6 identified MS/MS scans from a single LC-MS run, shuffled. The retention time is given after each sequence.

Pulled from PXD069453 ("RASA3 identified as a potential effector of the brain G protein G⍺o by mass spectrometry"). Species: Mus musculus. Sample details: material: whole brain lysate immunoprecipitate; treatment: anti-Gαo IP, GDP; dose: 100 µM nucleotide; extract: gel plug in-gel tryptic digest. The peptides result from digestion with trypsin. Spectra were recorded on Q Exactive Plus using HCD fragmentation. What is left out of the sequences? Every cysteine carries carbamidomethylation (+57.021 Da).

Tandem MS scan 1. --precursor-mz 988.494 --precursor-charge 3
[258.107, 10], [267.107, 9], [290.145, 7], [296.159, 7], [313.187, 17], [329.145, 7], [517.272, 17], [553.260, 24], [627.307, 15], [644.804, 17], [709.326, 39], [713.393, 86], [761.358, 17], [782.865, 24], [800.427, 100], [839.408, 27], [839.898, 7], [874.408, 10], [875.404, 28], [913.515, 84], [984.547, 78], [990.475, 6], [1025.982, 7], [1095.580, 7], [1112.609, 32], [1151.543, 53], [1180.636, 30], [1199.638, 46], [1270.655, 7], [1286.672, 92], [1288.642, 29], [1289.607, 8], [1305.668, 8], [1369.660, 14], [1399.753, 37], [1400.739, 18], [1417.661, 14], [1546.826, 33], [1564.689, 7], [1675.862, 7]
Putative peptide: [-17.0265]-QLAQEAHNIYHEFLSSQALSPVNIDR [very strong]
Fragment matches: QE internal at 258.107, HE internal at 267.107, y2 at 290.145, b3 at 296.159, LAQ internal at 313.187, AQE internal at 329.145, y4 at 517.272, b5 at 553.260, b11^2+ at 644.804, b12^2+ at 709.326, y6 at 713.393, b7 at 761.358, b13^2+ at 782.865, y7 at 800.427, b14^2+ at 839.408, b15-17^2+ at 874.408, b8 at 875.404, y8 at 913.515, y9 at 984.547, b17^2+ at 990.475, b18^2+ at 1025.982, y10-17 at 1095.580, y10 at 1112.609, b10 at 1151.543, y11 at 1199.638, y12 at 1286.672, y13 at 1399.753, b12 at 1417.661, y14 at 1546.826, y15 at 1675.862
RT (min): 160.2

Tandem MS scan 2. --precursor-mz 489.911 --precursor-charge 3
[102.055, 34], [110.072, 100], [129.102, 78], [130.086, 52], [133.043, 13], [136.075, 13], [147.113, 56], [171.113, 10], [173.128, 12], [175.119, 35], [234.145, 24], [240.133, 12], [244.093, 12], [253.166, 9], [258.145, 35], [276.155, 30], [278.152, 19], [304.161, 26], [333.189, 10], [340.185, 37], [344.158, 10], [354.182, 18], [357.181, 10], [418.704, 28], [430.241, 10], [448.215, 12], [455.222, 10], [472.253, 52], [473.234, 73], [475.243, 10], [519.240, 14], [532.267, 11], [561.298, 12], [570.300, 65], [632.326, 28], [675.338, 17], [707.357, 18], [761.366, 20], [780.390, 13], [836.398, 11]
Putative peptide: LRDANHEINEEK [very strong]
Fragment matches: E immonium at 102.055, H immonium at 110.072, y1-18 at 129.102, y1-17 at 130.086, y1 at 147.113, NE internal at 244.093, b2-17 at 253.166, y2-18 at 258.145, y2 at 276.155, b6^2+ at 354.182, b7^2+ at 418.704, b8^2+ at 475.243, y4 at 519.240, b9^2+ at 532.267, b5 at 570.300, y5 at 632.326, b6 at 707.357, y6 at 761.366, b7 at 836.398
RT (min): 30.4

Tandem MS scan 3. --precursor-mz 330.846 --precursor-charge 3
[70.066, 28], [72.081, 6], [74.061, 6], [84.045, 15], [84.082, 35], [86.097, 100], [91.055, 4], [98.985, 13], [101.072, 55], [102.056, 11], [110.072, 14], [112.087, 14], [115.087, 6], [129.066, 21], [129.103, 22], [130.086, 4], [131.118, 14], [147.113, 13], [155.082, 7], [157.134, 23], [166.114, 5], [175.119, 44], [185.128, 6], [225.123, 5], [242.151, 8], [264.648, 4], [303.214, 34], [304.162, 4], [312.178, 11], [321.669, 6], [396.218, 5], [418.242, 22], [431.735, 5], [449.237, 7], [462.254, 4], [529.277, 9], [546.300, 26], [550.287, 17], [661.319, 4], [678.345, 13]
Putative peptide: GAALQTHHR [very strong]
Fragment matches: T immonium at 74.061, Q-17 immonium at 84.045, L/I immonium at 86.097, a2 at 101.072, H immonium at 110.072, R-17 immonium at 112.087, b2 at 129.066, AL-28 internal at 157.134, y1 at 175.119, AL internal at 185.128, y3^2+ at 225.123, LQ internal at 242.151, y2 at 312.178, y6^2+ at 396.218, y7^2+ at 431.735, y3 at 449.237, y4 at 550.287, y5-17 at 661.319, y5 at 678.345
RT (min): 17.8

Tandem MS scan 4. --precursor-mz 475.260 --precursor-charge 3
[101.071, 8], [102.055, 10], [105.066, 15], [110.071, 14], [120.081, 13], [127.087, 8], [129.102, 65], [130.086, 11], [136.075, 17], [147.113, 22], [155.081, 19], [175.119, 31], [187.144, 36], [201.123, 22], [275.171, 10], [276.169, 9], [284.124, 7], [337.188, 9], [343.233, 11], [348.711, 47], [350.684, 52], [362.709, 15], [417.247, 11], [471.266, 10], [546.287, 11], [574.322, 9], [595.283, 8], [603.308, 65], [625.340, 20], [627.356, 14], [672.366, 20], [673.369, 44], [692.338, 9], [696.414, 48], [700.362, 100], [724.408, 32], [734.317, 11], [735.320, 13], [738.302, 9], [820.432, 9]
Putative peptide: GRKEPGVPGELER [very strong]
Fragment matches: E immonium at 102.055, y1 at 175.119, EPG internal at 284.124, y6^2+ at 350.684, b7^2+ at 362.709, y3 at 417.247, b4 at 471.266, y4 at 546.287, y5 at 603.308, b6 at 625.340, a7 at 696.414, y6 at 700.362, b7 at 724.408
RT (min): 48.9

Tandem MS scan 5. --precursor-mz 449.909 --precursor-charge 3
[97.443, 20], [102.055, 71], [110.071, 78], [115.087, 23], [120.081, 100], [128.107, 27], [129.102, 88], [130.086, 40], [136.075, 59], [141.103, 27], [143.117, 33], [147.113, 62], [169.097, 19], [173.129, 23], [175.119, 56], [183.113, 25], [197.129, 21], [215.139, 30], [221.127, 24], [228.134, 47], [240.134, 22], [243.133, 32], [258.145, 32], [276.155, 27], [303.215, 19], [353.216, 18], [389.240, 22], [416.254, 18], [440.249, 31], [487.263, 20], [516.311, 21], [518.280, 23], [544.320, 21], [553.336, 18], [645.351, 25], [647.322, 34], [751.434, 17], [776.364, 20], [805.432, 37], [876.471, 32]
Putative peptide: EKLSIEEELEK with an M+1 precursor [strong]; else LNFPASACALKR [very weak]
More than one sequence is compatible with the scan.
Fragment matches (first sequence): a1 at 102.055, y1-18 at 129.102, y1-17 at 130.086, y1 at 147.113, b2-18 at 240.134, b2 at 258.145, y2 at 276.155, b3-18 at 353.216, y3 at 389.240, b4-18 at 440.249, y4 at 518.280, b5-18 at 553.336, y5 at 647.322, y6 at 776.364
RT (min): 84.5

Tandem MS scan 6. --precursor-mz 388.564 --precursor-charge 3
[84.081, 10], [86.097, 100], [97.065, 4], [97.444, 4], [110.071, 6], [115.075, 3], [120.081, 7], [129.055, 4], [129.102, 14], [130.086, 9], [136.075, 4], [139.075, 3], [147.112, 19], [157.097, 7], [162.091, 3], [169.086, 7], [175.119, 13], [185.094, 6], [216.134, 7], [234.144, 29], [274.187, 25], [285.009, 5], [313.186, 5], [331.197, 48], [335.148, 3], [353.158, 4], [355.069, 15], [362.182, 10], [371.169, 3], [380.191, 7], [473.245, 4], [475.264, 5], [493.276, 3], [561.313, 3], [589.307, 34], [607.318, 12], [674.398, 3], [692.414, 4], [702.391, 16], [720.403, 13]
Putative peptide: ELHINLIPSK [very strong]
Fragment matches: K-17 immonium at 84.081, L/I immonium at 86.097, H immonium at 110.071, y1-18 at 129.102, y1-17 at 130.086, y1 at 147.112, y3-18^2+ at 157.097, PS internal at 185.094, y2-18 at 216.134, y2 at 234.144, y3-18 at 313.186, y3 at 331.197, b3-18 at 362.182, b3 at 380.191, b4-18 at 475.264, b4 at 493.276, b5-18 at 589.307, b5 at 607.318, b6-18 at 702.391, b6 at 720.403
RT (min): 101.4